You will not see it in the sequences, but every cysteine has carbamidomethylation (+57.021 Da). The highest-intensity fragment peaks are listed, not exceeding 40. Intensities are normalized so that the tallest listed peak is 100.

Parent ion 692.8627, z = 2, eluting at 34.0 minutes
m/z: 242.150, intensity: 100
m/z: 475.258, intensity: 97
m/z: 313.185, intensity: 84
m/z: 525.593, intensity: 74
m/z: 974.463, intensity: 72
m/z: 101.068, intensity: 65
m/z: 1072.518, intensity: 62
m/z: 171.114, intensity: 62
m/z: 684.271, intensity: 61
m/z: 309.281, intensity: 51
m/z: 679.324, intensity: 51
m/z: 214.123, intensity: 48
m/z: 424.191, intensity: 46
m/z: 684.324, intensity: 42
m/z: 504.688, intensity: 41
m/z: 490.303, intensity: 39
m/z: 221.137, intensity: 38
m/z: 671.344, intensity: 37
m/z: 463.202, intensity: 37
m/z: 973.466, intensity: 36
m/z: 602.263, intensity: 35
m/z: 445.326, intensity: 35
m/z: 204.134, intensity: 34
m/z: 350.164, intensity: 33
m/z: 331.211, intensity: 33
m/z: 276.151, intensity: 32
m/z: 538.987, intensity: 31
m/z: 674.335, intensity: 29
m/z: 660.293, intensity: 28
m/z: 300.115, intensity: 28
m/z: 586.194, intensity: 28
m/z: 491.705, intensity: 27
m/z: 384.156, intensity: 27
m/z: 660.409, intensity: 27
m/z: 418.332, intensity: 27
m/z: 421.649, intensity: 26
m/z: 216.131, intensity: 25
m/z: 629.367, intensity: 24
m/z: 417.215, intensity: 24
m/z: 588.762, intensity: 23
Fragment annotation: 242.150 = b_2 | 475.258 = y_4 | 313.185 = b_3 | 1072.518 = y_11 | 973.466 = y_10 | 204.134 = y_2
Rank 1: [+43.0058]-VVAVGPGATDRDGK
Confidence: 35%
Observed mass: 1383.711 Da

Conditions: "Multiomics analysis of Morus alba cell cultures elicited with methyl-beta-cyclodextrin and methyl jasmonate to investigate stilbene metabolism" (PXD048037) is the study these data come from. Organism(s): Morus alba. Sample conditions: material: suspension culture cells; extract: total protein, phenol extraction, tryptic digest. Protease: trypsin. MS instrument: 6550 iFunnel Q-TOF LC/MS | fragmentation: CID.